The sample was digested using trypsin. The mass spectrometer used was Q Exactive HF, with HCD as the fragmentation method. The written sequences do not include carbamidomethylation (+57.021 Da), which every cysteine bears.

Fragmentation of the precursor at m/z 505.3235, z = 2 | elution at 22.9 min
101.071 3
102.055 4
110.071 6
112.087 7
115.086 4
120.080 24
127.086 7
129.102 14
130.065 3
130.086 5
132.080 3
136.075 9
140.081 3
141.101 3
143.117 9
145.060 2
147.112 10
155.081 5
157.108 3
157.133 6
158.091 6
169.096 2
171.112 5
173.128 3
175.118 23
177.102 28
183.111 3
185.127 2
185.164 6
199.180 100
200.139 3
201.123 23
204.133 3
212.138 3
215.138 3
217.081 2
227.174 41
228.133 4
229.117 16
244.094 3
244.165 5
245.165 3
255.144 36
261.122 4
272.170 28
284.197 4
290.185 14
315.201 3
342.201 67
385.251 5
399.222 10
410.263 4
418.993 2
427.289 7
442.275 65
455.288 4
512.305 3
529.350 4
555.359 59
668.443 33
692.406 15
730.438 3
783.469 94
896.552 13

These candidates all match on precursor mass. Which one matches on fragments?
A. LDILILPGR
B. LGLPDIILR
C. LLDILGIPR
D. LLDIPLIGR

Answer: C

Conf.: 0.99
Interpreted peaks: 175.12 = y1; 272.17 = y2; 385.25 = y3; 442.28 = y4; 555.36 = y5; 668.44 = y6; 783.47 = y7; 896.55 = y8; 227.17 = b2; 342.20 = b3; 455.29 = b4; 157.11 = y1-H2O; 158.09 = y1-NH3; 255.14 = y2-NH3; 199.18 = a2; 427.29 = a4; 143.12 = internal-LG-CO; 171.11 = internal-LG; 201.12 = internal-LD-CO; 229.12 = internal-LD; 284.20 = internal-ILG; 399.22 = internal-DILG; 112.09 = Imm-R-NH3